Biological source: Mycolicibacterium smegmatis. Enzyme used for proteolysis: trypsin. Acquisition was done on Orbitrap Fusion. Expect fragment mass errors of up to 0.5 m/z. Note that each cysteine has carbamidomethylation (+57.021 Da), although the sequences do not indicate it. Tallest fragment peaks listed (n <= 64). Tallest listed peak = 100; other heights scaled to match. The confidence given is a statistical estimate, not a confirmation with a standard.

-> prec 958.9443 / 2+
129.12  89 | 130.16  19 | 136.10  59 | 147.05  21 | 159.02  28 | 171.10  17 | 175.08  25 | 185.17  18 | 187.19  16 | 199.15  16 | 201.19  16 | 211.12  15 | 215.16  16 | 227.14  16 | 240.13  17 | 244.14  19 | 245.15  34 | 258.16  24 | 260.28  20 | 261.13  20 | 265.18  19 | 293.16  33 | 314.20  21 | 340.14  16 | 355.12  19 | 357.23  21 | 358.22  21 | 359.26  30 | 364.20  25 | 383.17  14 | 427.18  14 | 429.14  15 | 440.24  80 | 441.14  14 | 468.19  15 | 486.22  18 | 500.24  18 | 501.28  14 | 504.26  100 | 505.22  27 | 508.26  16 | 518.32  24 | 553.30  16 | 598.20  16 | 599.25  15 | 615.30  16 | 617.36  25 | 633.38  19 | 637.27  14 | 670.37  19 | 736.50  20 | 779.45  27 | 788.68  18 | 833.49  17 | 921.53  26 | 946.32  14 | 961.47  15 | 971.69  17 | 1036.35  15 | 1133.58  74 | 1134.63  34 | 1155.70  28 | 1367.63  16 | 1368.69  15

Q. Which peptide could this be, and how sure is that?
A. YEAWSFPDFATGADALR (prob. 99%)

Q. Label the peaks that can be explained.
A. imm. W (159.02), y1 (175.08), a2 (265.18), b2 (293.16), y3 (359.26), b3 (364.20), b5 (637.27), y9 (921.53), y11 (1133.58), y11 M+1 (1134.63), y13 (1367.63), y13 M+1 (1368.69)